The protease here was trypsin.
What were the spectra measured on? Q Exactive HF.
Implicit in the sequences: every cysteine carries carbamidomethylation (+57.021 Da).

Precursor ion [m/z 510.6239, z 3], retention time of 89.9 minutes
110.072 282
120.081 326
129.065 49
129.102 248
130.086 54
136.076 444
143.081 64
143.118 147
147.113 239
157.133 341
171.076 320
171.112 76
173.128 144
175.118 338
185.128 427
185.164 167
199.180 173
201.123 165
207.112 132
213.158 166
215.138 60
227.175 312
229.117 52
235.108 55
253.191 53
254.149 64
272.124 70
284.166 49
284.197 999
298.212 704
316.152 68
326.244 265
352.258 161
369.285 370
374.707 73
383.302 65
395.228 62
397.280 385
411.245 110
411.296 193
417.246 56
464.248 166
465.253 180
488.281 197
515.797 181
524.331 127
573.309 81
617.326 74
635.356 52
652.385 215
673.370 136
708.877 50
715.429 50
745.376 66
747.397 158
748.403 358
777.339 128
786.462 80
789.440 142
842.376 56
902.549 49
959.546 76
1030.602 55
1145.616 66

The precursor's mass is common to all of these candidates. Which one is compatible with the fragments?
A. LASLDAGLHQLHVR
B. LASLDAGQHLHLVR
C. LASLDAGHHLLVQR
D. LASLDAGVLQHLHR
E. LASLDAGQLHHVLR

A, LASLDAGLHQLHVR.

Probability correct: 99%
Identified fragments: 175.12 = y1; 411.25 = y3; 524.33 = y4; 652.39 = y5; 789.44 = y6; 395.23 = y6^2; 902.55 = y7; 959.55 = y8; 1030.60 = y9; 515.80 = y9^2; 1145.62 = y10; 573.31 = y10^2; 673.37 = y12^2; 708.88 = y13^2; 185.13 = b2; 635.36 = y5-NH3; 254.15 = b3-H2O; 157.13 = a2; 316.15 = internal SLD; 110.07 = immonium H